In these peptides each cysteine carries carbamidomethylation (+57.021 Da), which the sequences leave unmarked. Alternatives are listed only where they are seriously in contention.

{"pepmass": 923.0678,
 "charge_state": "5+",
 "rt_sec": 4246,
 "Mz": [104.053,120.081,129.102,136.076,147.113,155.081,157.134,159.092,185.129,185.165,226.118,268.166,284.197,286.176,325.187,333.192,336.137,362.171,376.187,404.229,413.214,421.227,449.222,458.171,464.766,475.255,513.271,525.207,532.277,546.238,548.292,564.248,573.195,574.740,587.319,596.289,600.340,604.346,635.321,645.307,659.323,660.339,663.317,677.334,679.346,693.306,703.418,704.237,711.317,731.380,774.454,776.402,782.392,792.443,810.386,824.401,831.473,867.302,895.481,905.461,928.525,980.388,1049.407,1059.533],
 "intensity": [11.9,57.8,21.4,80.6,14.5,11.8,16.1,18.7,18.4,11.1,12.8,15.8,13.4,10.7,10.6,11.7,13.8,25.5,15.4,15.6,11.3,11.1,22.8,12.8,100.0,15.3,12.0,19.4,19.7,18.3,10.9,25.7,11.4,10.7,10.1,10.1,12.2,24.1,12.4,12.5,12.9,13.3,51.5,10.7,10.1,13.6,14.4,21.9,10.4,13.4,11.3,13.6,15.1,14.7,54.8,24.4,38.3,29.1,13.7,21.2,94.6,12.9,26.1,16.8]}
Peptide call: MTFVGVTQHTSTM(+15.99)TDPFLGSEALAAGVLTPYELRSRYVALHK - 35%
Fragment ions: imm M 104.05, imm F 120.08, y_1-H2O 129.10, imm Y 136.08, y_1 147.11, y_8+++ 325.19, b_6 635.32

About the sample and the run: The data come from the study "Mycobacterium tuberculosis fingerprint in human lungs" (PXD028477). Species in the dataset: Homo sapiens and Mycobacterium tuberculosis H37Rv. Sample conditions: material: exhaled breath condensate; extract: total protein, trypsin digest. The proteins were cleaved with trypsin. Measured on Q Exactive HF-X.